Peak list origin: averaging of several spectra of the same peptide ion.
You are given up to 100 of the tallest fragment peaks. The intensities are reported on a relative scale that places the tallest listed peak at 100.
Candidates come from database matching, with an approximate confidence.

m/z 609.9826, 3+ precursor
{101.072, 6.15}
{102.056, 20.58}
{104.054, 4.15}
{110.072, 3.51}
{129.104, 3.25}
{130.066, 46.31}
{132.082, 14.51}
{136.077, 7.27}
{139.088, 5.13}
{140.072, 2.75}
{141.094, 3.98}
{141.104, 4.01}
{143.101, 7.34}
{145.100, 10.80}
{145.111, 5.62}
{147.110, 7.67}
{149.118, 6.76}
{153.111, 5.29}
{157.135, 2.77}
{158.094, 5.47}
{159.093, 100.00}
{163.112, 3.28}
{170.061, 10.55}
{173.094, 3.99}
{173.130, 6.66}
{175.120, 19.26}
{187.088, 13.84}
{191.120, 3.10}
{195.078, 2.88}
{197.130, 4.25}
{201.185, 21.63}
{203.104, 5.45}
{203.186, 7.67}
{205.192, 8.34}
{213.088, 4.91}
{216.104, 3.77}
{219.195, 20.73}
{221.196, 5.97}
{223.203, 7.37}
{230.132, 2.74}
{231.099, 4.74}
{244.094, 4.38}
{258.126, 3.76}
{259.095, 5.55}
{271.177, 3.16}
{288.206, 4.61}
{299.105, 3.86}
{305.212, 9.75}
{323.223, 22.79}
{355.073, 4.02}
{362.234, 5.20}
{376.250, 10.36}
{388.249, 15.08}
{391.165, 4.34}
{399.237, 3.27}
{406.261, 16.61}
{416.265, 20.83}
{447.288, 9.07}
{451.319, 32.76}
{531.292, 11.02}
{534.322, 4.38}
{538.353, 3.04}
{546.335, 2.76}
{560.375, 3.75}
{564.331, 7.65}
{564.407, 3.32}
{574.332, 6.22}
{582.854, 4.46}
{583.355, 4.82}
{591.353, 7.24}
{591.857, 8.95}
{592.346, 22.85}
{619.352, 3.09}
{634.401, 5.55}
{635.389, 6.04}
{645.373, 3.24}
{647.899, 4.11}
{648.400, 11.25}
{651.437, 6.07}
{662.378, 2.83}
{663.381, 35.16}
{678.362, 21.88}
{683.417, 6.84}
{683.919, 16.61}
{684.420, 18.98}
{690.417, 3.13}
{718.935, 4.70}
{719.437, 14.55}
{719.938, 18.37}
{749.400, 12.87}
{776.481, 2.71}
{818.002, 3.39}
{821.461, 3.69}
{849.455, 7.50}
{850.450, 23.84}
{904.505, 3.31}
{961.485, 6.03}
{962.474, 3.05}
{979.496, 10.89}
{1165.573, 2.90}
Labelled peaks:
- W immonium, 159.09
- b3, 663.38
- y7, 850.45
- b2, 592.35
- y5, 678.36
- y3, 416.27
- E immonium, 102.06
- y1, 175.12
- b1, 406.26
- y6, 749.40
- y4, 531.29
- y8, 979.50
- whole tag, 305.21
- b4, 849.46
- b2-H2O, 574.33
- Q immonium, 101.07
- a3, 635.39
- y8-H2O, 961.49
- y1-NH3, 158.09
- y2, 288.21
- internal-FDQ, 391.17
- a4, 821.46
- y3-NH3, 399.24
- b3-H2O, 645.37
- y2-NH3, 271.18
- y8-NH3, 962.47
- y9, 1165.57
Hits:
1. (+304.21)-TWAWETAFDQIR (confident)
Modifications: an iTRAQ 8-plex tag on the N-terminus; Elemental formula: C78[13C]7H122N21[15N]O23; Share of listed intensity explained: 40%; Organism: Escherichia coli

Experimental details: Species: Escherichia coli. Method used for fragmentation: HCD.